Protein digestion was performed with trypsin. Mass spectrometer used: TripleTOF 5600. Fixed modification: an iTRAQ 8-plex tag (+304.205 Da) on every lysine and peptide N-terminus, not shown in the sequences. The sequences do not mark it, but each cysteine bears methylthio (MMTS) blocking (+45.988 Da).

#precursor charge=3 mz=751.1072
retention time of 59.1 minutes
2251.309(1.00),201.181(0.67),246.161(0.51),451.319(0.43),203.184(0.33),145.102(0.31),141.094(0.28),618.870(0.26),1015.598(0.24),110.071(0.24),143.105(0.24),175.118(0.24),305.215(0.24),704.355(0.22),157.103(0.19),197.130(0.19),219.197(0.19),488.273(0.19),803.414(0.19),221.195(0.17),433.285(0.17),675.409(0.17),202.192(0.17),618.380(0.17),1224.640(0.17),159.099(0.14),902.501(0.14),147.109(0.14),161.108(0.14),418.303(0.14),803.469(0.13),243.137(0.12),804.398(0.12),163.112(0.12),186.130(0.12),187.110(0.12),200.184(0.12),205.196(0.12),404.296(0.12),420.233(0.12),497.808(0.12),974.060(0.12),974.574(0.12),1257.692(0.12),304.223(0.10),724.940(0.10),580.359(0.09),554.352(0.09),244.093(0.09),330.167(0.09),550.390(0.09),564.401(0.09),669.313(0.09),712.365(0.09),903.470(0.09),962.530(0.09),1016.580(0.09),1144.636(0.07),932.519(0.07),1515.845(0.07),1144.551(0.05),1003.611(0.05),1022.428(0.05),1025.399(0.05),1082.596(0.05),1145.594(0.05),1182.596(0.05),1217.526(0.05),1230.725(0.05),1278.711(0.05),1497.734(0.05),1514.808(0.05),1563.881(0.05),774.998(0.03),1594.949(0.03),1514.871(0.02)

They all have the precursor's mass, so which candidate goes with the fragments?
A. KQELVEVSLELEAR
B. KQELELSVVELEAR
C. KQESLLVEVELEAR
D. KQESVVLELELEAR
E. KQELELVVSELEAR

Answer E: KQELELVVSELEAR. b and y ions with a match: 7 for A, 11 for B, 5 for C, 5 for D and 14 for E.

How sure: confident
Fragment annotation:
p	2251.31
b5^2	618.87
y9	1015.60
y1	175.12
y6	704.36
y7	803.41
b2^2	433.29
b6^2	675.41
y8	902.50
b3^2	497.81
y11	1257.69
b7^2	724.94
b4^2	554.35
y10	1144.64
y13	1514.81